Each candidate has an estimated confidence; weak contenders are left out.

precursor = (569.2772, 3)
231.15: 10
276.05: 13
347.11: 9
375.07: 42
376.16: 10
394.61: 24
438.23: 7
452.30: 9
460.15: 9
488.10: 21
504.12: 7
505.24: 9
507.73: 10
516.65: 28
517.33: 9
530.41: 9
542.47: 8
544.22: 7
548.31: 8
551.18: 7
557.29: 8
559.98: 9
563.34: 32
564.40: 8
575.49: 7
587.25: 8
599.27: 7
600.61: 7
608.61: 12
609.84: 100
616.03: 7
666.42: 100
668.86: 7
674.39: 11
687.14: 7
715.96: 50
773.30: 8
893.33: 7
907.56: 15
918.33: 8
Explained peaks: y_2 504.12 | y_4 2+ 394.61 | y_5 2+ 452.30 | y_6 2+ 516.65 | y_7 2+ 609.84 | y_8 2+ 666.42 | y_9 2+ 715.96 | y_10 2+ 773.30 | b_2 276.05 | b_3 375.07 | b_4 488.10 | b_5 674.39 | b_7 918.33 | y_6-H2O 2+ 507.73 | a_3 347.11 | a_4 or b_7 2+ 460.15 | precursor-H2O 3+ 563.34
Leading candidate: C[+57.0215]DVLWEDFHQK[+229.1629]
ID confidence: very high, 99%
Lower-ranked matches: none
Modified residues: carbamidomethylation on C1 and a TMT 6/10/11-plex tag on K11
Share of listed intensity explained: 71%
Protein's organism: Homo sapiens
Residues whose order the peaks leave open: F8-H9, Q10-K11

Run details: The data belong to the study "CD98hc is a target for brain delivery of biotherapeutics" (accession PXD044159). The biological material was derived from Homo sapiens. For digestion, trypsin was used. The fragmentation method was CID, and the measurements were made on Orbitrap Fusion. The fragment scans are low resolution (about ±0.5 m/z).